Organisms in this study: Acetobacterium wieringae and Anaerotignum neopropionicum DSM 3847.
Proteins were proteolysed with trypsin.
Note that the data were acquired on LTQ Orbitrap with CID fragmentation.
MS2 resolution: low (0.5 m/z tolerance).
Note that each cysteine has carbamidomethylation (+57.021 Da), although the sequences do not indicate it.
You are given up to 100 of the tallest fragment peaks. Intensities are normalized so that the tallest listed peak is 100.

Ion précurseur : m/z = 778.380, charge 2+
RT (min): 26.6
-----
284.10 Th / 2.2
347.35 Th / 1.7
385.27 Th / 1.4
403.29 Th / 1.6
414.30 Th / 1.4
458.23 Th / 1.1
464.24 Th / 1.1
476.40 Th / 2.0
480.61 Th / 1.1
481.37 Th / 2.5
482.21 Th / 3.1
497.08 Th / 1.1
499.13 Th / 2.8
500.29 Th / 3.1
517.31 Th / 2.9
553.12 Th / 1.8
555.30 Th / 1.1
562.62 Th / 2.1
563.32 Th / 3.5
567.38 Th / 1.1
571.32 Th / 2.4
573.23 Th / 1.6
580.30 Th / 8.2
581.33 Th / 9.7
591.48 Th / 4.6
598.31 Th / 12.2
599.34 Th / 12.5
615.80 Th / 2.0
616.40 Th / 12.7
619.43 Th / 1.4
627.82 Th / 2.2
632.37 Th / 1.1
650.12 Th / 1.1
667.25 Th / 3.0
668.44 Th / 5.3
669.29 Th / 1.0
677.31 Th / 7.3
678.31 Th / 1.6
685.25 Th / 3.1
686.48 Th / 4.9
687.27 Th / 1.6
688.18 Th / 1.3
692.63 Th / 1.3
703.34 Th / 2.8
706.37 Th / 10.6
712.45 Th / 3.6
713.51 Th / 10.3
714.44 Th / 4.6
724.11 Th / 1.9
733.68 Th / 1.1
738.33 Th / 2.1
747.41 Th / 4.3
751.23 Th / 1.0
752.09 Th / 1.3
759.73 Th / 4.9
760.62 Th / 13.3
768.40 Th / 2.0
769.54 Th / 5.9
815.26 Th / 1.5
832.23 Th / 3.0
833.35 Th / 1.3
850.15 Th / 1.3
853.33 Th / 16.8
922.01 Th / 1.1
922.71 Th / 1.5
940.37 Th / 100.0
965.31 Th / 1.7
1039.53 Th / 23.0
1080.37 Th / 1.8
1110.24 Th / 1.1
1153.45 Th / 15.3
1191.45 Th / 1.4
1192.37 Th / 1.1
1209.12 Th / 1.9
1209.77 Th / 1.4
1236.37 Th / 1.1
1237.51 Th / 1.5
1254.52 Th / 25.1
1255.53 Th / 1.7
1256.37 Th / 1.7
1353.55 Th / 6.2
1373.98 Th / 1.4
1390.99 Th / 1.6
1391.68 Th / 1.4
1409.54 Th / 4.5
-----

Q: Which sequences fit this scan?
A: TTVTNVSFDDESIK
Certainty: 0.99
Other candidates: none in contention

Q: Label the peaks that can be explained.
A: 940.37 is y8; 1254.52 is y11; 1039.53 is y9; 853.33 is y7; 1153.45 is y10; 616.40 is b6; 599.34 is b6-NH3; 598.31 is b6-H2O; 706.37 is y6; 677.31 is y12^2+; 1353.55 is y12; 769.54 is prec-H2O^2+; 668.44 is y12-H2O^2+; 686.48 is b7-NH3; 591.48 is y5; 1409.54 is b13; 500.29 is b5-NH3; 685.25 is b7-H2O; 832.23 is b8-H2O; 517.31 is b5; 703.34 is b7; 499.13 is b5-H2O; 284.10 is b3-H2O; 627.82 is y11^2+; 476.40 is y4; 1255.53 is y11 isotope